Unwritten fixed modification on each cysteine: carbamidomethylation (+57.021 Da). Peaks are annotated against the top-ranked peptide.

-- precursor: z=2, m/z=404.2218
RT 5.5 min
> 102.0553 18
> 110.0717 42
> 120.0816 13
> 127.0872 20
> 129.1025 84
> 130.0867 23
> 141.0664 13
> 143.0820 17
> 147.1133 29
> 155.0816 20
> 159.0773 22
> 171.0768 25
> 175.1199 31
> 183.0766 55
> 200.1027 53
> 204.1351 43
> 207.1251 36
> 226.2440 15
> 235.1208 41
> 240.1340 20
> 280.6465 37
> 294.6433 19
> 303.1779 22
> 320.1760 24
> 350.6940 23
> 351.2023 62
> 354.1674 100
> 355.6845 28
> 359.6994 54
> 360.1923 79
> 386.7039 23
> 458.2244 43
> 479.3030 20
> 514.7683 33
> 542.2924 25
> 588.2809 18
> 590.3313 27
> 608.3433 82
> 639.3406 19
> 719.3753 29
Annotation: {"y1 +K": 147.1133, "y2 +G": 204.1351, "y3 +F": 351.2023, "y4 +K": 479.3030, "y5 +E": 608.3433, "b2 +AQ": 200.1027, "y1-H2O": 129.1025, "y1-NH3": 130.0867, "y5-H2O": 590.3313, "y6-NH3": 719.3753, "y6-H2O²⁺": 359.6994, "y6-NH3²⁺": 360.1923, "b2-NH3": 183.0766, "imm E": 102.0553, "imm F": 120.0816}
Best hit: AQEKFGK
Confidence: 98%
Also possible: none in contention
Modifications: none; Elemental formula: C36H58N10O11; Precursor error: +0.5 ppm; Bond coverage: 5 of 6; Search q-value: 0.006; Protein: Lactotransferrin (LTF, P02788); Location: 293-299; Observed mass: 806.429 Da; Order not shown by the fragments: A1-Q2

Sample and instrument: Digestion protease: trypsin. Which instrument? Orbitrap Exploris 480.